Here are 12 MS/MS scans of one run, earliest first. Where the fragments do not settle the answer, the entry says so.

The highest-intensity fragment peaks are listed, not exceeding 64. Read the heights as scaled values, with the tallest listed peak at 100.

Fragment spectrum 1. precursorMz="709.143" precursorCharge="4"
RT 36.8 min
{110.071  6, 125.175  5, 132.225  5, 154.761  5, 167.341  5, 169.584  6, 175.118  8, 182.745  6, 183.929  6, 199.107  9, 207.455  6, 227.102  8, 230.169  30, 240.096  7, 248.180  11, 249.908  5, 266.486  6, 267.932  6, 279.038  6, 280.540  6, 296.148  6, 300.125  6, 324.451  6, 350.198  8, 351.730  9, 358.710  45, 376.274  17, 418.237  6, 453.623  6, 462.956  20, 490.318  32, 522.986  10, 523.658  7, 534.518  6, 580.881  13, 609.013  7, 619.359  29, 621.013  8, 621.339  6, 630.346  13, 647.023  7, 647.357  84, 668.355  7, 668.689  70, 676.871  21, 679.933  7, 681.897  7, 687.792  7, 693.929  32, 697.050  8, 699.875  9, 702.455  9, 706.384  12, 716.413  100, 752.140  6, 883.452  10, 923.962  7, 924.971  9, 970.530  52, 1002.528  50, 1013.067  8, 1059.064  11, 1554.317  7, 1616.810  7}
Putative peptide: [+229.1629]-K[+229.1629]DTK[+229.1629]PEPM[+15.9949]EEDLPENK[+229.1629] picked at isotope +1 - good, 95%
Intensity explained: 54%
Bonds covered: 9 of 15
Observed mass: 2832.543 Da (M+1 peak)
Ions assigned: 716.41 y4; 668.69 b11^3; 1002.53 b11^2; 358.71 y4^2; 693.93 b6^2; 490.32 y2; 230.17 cleaved tag; 619.36 y3; 462.96 b6^3; 376.27 y1; 580.88 b4^2; 630.35 b10^3; 706.38 b12^3; 1059.06 b12^2; 351.73 b2^2; 199.11 PE-CO internal; 702.46 b2; 350.20 y4-NH3^2; 227.10 PE internal

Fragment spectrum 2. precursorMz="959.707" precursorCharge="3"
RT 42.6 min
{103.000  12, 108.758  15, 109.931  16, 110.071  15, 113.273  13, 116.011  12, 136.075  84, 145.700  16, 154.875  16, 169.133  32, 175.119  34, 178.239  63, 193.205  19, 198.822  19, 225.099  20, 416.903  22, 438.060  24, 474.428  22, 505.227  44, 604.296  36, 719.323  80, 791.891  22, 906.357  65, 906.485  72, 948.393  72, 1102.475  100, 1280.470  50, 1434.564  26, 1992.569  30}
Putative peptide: [+229.1629]-C[+57.0215]DVDNDC[+57.0215]GDYSDEPVSEC[+57.0215]MSHR picked at isotope +1 - good, 90%
Intensity explained: 57%
Bonds covered: 8 of 21
Observed mass: 2876.099 Da (M+1 peak)
Ions assigned: 1102.48 y9; 136.08 immonium Y; 719.32 b4; 948.39 b6; 906.36 y7; 1280.47 b9; 505.23 b2; 604.30 b3; 175.12 y1; 225.10 SH internal; 110.07 immonium H

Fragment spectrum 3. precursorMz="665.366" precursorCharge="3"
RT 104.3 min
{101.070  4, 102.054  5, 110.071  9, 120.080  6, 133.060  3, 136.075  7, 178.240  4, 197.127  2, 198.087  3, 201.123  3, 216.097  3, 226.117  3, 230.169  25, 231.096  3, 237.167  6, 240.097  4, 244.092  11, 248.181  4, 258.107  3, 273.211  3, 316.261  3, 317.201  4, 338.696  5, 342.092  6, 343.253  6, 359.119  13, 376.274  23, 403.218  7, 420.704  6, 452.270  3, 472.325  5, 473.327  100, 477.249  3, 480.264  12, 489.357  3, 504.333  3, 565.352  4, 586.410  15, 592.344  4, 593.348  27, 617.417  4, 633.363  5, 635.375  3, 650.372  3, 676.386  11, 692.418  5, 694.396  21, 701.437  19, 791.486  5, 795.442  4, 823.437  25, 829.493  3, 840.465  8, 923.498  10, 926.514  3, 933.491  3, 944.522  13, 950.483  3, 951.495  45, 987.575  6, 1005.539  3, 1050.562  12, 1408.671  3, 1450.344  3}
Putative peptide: [+229.1629]-SYLTEQVN[+0.9840]QDLPK[+229.1629] - good, 95%
Intensity explained: 77%
Bonds covered: 12 of 12
Observed mass: 1993.076 Da
Ions assigned: 473.33 y2; 951.50 b6; 593.35 b3; 823.44 b5; 230.17 cleaved tag; 376.27 y1; 694.40 b4; 701.44 y4; 586.41 y3; 359.12 N[+0.9840]QD internal; 944.52 y6; 480.26 b2; 1050.56 b7; 244.09 N[+0.9840]Q internal; 676.39 b4-H2O; 923.50 a6; 136.08 immonium Y; 237.17 y2^2; 102.05 immonium E; 565.35 a3; 101.07 immonium Q; 240.10 EQ-H2O internal; 317.20 b1; 795.44 a5; 1408.67 b10; 933.49 b6-H2O; 829.49 y5; 258.11 EQ internal; 926.51 y6-H2O; 231.10 TE internal; 452.27 a2; 216.10 N[+0.9840]Q-CO internal

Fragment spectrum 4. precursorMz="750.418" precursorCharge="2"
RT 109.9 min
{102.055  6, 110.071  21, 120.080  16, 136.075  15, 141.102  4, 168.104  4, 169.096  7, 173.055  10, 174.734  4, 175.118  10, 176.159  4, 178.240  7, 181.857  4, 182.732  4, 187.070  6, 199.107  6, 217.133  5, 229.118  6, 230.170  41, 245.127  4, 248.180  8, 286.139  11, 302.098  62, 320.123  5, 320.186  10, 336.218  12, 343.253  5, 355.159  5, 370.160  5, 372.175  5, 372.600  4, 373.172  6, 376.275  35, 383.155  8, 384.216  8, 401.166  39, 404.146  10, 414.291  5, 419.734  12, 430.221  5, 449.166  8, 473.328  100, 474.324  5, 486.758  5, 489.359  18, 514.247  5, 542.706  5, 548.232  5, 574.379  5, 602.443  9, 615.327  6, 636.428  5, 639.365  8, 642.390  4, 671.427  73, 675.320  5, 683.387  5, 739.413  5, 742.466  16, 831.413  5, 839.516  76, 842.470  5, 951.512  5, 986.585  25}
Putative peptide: DGEVIFPAPTPK[+229.1629] - firm, 99%
Intensity explained: 67%
Bonds covered: 10 of 11
Observed mass: 1498.821 Da
Ions assigned: 473.33 y2; 839.52 y6; 671.43 y4; 302.10 b3; 230.17 cleaved tag; 401.17 b4; 376.28 y1; 986.59 y7; 742.47 y5; 120.08 immonium F; 286.14 GEV internal; 173.06 b2; 383.16 b4-H2O; 169.10 PA internal; 102.06 immonium E; 229.12 EV internal; 187.07 GE internal; 199.11 PT internal; 373.17 a4; 514.25 b5; 574.38 y3; 217.13 FP-CO internal; 245.13 FP internal; 141.10 PA-CO internal

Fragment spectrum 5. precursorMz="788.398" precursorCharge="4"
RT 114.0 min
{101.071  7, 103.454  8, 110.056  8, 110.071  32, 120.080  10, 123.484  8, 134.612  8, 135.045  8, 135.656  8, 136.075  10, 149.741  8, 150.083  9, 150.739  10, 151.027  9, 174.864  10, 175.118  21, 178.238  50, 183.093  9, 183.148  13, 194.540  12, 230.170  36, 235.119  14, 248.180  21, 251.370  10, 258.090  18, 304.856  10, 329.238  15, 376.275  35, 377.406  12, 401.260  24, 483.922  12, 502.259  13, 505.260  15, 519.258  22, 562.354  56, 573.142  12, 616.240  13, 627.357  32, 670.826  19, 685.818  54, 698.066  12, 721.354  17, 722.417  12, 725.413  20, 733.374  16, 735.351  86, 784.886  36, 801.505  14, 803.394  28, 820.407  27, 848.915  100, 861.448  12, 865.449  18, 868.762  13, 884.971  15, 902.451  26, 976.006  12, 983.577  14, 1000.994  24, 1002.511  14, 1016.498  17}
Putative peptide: [+229.1629]-GRDHC[+57.0215]GIESEVVAGIPC[+57.0215]TEQYWK[+229.1629] picked at isotope +1 - good, 90%
Intensity explained: 43%
Bonds covered: 9 of 22
Observed mass: 3149.563 Da (M+1 peak)
Ions assigned: 848.92 b14^2; 735.35 b11^2; 562.35 y2; 685.82 b10^2; 784.89 b12^2; 230.17 cleaved tag; 376.28 y1; 110.07 immonium H; 820.41 b13^2; 725.41 y3; 670.83 y8^2; 616.24 PC[+57.0215]TEQ internal; 136.08 immonium Y; 101.07 immonium Q

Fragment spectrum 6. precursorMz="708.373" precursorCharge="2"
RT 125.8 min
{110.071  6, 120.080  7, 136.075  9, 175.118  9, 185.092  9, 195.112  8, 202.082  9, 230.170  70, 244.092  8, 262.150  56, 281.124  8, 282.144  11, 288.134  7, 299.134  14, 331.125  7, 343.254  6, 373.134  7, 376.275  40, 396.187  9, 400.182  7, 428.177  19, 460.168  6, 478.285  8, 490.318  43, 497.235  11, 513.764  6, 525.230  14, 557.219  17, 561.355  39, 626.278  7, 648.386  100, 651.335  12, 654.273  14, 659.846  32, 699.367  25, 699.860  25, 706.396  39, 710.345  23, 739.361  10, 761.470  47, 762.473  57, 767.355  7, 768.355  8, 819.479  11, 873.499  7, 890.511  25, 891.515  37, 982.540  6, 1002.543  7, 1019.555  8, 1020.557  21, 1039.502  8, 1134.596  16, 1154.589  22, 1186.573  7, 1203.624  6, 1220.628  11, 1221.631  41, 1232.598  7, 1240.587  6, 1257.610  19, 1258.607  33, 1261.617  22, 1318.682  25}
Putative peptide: [+229.1629]-FTIDLYGDSR - firm, 99%
Intensity explained: 27%
Bonds covered: 7 of 9
Observed mass: 1414.731 Da
Ions assigned: 230.17 cleaved tag; 262.15 y2; 706.40 b4; 699.86 parent-NH3^2; 699.37 parent-H2O^2; 710.35 y6; 1154.59 b8; 299.13 y5^2; 819.48 b5; 136.08 immonium Y; 175.12 y1; 478.29 b2; 1039.50 y9; 120.08 immonium F; 982.54 b6

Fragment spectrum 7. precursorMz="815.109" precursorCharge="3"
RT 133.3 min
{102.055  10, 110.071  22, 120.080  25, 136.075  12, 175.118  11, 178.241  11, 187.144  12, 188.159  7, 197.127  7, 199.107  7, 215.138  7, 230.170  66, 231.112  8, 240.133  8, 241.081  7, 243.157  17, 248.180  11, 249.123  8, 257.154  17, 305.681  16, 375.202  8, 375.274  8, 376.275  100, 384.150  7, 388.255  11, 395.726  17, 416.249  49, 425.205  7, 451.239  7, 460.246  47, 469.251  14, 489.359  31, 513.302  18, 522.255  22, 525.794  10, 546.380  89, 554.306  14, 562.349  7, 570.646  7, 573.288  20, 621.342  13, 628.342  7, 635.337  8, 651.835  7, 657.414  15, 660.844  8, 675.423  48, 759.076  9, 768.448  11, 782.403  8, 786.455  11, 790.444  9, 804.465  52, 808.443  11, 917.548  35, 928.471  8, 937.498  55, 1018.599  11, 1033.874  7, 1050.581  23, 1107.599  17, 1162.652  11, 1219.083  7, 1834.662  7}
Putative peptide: [+229.1629]-WPPPTELGSSGSTLEEGIK[+229.1629] - firm, 99%
Intensity explained: 62%
Bonds covered: 13 of 18
Observed mass: 2442.305 Da
Ions assigned: 376.28 y1; 546.38 y3; 230.17 cleaved tag; 937.50 b6; 804.47 y5; 416.25 b1; 675.42 y4; 917.55 y6; 489.36 y2; 1050.58 b7; 522.26 PPPTE internal; 513.30 b2; 1107.60 b8; 657.41 y4-H2O; 187.14 TL-CO internal; 786.46 y5-H2O; 1018.60 y7; 1162.65 y9; 388.26 a1; 102.06 immonium E; 790.44 b5-H2O; 635.34 PPPTEL internal; 199.11 PT internal; 197.13 TL-H2O internal; 425.21 PPTE internal; 215.14 TL internal

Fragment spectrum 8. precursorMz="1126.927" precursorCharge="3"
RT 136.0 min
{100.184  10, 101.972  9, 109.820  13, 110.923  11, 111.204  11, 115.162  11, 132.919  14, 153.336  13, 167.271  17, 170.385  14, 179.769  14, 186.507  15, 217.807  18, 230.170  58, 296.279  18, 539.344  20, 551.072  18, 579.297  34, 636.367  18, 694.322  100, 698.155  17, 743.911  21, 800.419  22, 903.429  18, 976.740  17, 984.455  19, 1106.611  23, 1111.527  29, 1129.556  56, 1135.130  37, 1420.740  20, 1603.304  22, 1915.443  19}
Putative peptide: [+229.1629]-GYEN[+0.9840]GNFVGPTIISNVK[+229.1629]PTMTC[+57.0215]YK[+229.1629] - good, 90%
Intensity explained: 48%
Bonds covered: 7 of 23
Observed mass: 3377.759 Da
Ions assigned: 694.32 b4; 230.17 cleaved tag; 1129.56 y7; 579.30 b3; 1111.53 b8; 800.42 y4; 743.91 y8^2; 1420.74 b22^2; 539.34 y2

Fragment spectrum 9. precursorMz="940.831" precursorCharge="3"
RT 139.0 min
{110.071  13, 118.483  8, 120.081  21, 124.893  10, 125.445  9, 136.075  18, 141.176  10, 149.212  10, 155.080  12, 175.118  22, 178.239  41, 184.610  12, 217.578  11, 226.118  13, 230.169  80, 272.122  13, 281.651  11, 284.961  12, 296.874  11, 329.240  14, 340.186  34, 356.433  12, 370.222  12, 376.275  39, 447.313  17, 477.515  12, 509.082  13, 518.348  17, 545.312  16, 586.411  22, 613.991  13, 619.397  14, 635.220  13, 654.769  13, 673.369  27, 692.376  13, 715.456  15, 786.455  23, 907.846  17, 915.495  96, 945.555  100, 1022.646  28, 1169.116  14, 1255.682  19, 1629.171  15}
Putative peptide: [+229.1629]-DSLQLEPLEAEGESFPGATTAAK[+229.1629] picked at isotope +1 - good, 90%
Intensity explained: 51%
Bonds covered: 9 of 22
Observed mass: 2819.471 Da (M+1 peak)
Ions assigned: 945.56 y8; 915.50 b6; 230.17 cleaved tag; 376.28 y1; 340.19 LEP internal; 673.37 b4; 786.46 b5; 120.08 immonium F; 518.35 y3; 447.31 y2; 545.31 b3; 619.40 y4; 226.12 PGA internal

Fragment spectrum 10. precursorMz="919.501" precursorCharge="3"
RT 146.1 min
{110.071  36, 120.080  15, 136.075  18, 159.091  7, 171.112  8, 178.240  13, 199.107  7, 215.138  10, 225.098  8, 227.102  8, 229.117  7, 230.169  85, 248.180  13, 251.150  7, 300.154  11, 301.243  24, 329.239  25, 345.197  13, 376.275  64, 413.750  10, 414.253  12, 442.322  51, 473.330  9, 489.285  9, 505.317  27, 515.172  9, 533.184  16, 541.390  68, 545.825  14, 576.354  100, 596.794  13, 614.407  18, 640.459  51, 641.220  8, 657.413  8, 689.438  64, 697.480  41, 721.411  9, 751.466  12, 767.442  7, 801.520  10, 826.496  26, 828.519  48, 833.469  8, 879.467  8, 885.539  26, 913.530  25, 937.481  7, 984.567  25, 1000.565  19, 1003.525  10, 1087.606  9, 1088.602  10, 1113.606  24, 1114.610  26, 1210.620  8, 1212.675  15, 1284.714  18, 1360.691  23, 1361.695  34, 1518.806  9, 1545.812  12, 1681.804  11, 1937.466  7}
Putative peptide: [+229.1629]-VLVVGMGN[+0.9840]SGTDIAVEASHLAEK[+229.1629] - firm, 98%
Intensity explained: 74%
Bonds covered: 19 of 22
Observed mass: 2755.481 Da
Ions assigned: 576.35 y3; 230.17 cleaved tag; 541.39 b3; 376.28 y1; 689.44 y4; 442.32 b2; 640.46 b4; 828.52 b6; 697.48 b5; 110.07 immonium H; 1361.70 b12 13C; 505.32 y2; 826.50 y5; 885.54 b7; 1114.61 y8 13C; 913.53 y6; 984.57 y7; 329.24 b1; 1113.61 y8; 301.24 a1; 1360.69 b12; 1000.57 b8; 1212.68 y9; 300.15 DIA internal; 413.75 y5^2; 1088.60 b9 13C; 1087.61 b9; 225.10 SH internal; 171.11 AV internal; 251.15 HL internal; 229.12 DI internal

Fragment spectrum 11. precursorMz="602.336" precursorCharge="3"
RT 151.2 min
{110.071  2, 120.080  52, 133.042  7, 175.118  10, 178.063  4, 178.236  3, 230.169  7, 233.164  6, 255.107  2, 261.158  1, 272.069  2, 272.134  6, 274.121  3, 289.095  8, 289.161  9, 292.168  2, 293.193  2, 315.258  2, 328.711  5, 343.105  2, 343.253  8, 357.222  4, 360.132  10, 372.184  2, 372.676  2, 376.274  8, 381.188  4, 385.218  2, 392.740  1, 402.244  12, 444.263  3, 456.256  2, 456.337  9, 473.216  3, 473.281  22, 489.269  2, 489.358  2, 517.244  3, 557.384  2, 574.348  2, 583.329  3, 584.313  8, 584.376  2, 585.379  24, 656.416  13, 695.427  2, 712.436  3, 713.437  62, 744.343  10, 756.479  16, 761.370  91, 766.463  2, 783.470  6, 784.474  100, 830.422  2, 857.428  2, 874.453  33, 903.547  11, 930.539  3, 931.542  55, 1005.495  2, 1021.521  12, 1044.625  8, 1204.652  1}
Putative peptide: [+229.1629]-LEIAGMVVGQWAGSR picked at isotope +2 - tentative, 50%
Observed mass: 1803.986 Da (M+2 peak)
Ions assigned: 761.37 y7; 713.44 b5; 585.38 b3; 656.42 b4; 175.12 y1; 744.34 y7-NH3; 343.25 b1; 230.17 cleaved tag; 381.19 y7^2; 372.18 y7-H2O^2; 372.68 y7-NH3^2; 557.38 a3; 315.26 a1; 695.43 b5-H2O

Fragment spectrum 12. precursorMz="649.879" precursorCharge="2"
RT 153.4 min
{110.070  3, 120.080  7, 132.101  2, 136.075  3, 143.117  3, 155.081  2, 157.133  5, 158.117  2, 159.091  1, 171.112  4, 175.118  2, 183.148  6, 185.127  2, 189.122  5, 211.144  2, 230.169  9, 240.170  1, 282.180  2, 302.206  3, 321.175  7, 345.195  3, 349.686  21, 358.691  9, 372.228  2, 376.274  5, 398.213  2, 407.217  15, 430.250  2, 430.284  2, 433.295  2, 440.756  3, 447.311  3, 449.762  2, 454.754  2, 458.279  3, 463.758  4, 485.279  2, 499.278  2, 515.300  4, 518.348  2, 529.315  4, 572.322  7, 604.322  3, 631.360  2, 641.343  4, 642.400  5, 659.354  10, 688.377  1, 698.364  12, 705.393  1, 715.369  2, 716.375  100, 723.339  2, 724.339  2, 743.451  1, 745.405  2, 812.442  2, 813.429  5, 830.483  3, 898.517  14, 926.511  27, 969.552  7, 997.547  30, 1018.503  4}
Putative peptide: [+229.1629]-DLGGSGPLAIGL - firm, 99%
Intensity explained: 66%
Bonds covered: 11 of 11
Observed mass: 1297.743 Da
Ions assigned: 716.38 b6; 997.55 b9; 926.51 b8; 898.52 a8; 698.36 b6-H2O; 659.35 b5; 230.17 cleaved tag; 969.55 a9; 572.32 b4; 183.15 PL-CO internal; 189.12 y2; 813.43 b7; 157.13 LA-CO internal; 171.11 y2-H2O; 641.34 b5-H2O; 515.30 b3; 458.28 b2; 302.21 y3; 345.20 b1; 185.13 LA internal; 282.18 PLA internal; 430.28 a2; 132.10 y1; 155.08 GP internal; 631.36 a5; 211.14 PL internal; 688.38 a6

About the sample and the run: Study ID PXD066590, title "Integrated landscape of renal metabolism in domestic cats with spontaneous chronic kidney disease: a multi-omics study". The sample comes from Felis catus. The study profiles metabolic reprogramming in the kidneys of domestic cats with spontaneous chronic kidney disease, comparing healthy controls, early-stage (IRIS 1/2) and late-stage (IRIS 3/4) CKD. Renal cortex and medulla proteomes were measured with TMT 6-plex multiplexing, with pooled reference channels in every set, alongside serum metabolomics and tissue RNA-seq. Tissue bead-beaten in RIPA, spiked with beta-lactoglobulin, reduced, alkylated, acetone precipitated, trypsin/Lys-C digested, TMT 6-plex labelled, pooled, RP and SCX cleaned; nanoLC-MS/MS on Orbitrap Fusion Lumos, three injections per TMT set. Sample details: material: kidney cortex. Digestion protease: trypsin. Run on Orbitrap Fusion Lumos.